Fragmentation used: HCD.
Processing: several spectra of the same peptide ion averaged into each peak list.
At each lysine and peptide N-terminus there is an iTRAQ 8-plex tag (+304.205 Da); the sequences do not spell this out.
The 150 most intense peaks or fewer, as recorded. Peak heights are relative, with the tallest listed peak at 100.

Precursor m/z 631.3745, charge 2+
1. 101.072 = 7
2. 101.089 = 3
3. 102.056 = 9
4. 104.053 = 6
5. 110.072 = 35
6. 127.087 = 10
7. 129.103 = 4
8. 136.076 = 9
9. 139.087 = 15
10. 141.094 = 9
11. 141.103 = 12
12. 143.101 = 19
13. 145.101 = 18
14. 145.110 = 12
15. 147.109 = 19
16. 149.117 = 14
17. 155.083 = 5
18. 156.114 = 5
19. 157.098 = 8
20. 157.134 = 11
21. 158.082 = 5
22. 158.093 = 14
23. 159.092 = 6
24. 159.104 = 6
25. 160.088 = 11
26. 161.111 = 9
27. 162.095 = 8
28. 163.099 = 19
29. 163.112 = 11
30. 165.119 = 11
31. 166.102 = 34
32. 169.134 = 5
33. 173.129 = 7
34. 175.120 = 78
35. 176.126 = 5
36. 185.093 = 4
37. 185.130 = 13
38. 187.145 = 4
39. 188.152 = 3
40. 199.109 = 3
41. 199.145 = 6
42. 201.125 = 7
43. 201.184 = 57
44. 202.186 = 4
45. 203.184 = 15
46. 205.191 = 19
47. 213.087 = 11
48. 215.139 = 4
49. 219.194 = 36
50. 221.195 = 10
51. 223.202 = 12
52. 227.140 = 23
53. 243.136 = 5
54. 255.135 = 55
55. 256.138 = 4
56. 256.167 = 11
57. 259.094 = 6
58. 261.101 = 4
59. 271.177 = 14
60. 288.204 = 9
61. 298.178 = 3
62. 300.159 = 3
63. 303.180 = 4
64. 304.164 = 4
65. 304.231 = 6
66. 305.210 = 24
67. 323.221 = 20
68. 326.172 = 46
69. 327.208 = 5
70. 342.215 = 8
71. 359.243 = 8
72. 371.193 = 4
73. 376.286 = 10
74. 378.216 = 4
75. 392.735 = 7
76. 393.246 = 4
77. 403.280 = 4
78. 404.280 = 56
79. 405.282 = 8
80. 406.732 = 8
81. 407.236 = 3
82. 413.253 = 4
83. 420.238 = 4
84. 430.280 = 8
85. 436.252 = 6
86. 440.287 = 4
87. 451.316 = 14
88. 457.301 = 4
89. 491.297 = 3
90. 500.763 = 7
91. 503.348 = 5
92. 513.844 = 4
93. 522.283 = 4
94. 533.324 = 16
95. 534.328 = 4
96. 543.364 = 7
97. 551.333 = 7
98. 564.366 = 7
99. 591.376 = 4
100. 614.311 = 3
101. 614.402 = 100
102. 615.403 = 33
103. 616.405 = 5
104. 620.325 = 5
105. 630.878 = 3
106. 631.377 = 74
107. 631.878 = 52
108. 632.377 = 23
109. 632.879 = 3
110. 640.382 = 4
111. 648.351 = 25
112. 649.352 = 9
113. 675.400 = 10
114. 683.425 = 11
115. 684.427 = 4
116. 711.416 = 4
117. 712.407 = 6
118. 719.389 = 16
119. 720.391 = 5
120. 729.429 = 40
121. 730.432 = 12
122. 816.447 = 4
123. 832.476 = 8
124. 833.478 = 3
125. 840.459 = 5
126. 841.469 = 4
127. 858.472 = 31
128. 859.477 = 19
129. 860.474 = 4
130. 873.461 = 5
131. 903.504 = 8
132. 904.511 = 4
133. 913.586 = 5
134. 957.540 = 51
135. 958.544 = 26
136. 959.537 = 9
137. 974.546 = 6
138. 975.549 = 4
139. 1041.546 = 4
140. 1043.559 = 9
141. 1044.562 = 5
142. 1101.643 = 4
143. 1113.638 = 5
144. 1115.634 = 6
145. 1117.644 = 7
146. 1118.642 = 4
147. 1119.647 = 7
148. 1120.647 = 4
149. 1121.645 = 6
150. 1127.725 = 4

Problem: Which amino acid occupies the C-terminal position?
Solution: R, arginine.

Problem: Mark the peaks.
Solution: 175.120 is y1 +R; 288.204 is y2 +L; 359.243 is y3 +A; 430.280 is y4 +A; 543.364 is y5 +L; 614.402 is y6 +A; 729.429 is y7 +N(deam); 858.472 is y8 +E; 404.280 is b1 +V; 533.324 is b2 +E; 648.351 is b3 +N(deam); 719.389 is b4 +A; 832.476 is b5 +L; 903.504 is b6 +A; 974.546 is b7 +A; 158.093 is y1-NH3; 271.177 is y2-NH3; 342.215 is y3-NH3; 413.253 is y4-NH3; 712.407 is y7-NH3; 840.459 is y8-H2O; 376.286 is a1; 631.377 is precursor²⁺; 256.167 is ALA internal; 300.159 is N(deam)AL internal; 327.208 is ALAA internal; 371.193 is N(deam)ALA internal; 102.056 is immonium E; 305.210 is cleaved tag; 176.126 is y1 iso1; 405.282 is b1 iso1; 534.328 is b2 iso1; 615.403 is y6 iso1; 616.405 is y6 iso2; 631.878 is precursor²⁺ iso1; 632.377 is precursor²⁺ iso2; 632.879 is precursor²⁺ iso3; 649.352 is b3 iso1; 720.391 is b4 iso1; 730.432 is y7 iso1; 833.478 is b5 iso1; 841.469 is y8-H2O iso1; 859.477 is y8 iso1; 860.474 is y8 iso2; 904.511 is b6 iso1; 975.549 is b7 iso1

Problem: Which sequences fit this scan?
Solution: VEN(deam)ALAALR
Conf.: 99%
Close rivals: none close

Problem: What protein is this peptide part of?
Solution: 3,4-dihydroxy-2-butanone 4-phosphate synthase (ribB, P0A7J0), residues 16 to 24.